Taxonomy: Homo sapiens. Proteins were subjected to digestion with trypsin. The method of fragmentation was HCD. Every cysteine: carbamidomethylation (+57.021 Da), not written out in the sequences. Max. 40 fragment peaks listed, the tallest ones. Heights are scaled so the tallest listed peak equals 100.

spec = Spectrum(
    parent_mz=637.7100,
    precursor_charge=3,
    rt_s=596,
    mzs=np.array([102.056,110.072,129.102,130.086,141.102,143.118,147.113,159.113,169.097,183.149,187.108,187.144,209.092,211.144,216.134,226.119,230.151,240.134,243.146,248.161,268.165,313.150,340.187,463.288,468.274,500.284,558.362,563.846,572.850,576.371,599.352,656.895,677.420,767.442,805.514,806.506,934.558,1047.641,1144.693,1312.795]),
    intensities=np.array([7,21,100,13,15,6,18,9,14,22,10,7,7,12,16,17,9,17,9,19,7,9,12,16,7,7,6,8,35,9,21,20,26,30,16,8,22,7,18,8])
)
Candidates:
  VSNKGLPAPIEKTISKTK | good
Mods: none
Formula: C85H151N23O26
Mass error: -6.2 ppm
Explained intensity: 81%
Bond coverage: 11 of 17
Source protein: Immunoglobulin heavy constant gamma 2 (IGHG2, P01859)
Residues: 202-219
Taxon: Homo sapiens
Peak identities:
  147.11 y1
  248.16 y2
  463.29 y4
  576.37 y5
  677.42 y6
  805.51 y7
  934.56 y8
  1047.64 y9
  1144.69 y10
  572.85 y10^2
  1312.80 y12
  656.90 y12^2
  187.11 b2
  599.35 b6
  767.44 b8
  129.10 y1-H2O
  130.09 y1-NH3
  230.15 y2-H2O
  558.36 y5-H2O
  563.85 y10-H2O^2
  169.10 b2-H2O
  159.11 a2
  183.15 internal LP-CO
  211.14 internal LP
  216.13 internal SK
  243.15 internal NK
  268.17 internal GLP
  340.19 internal PIE
  102.06 imm. E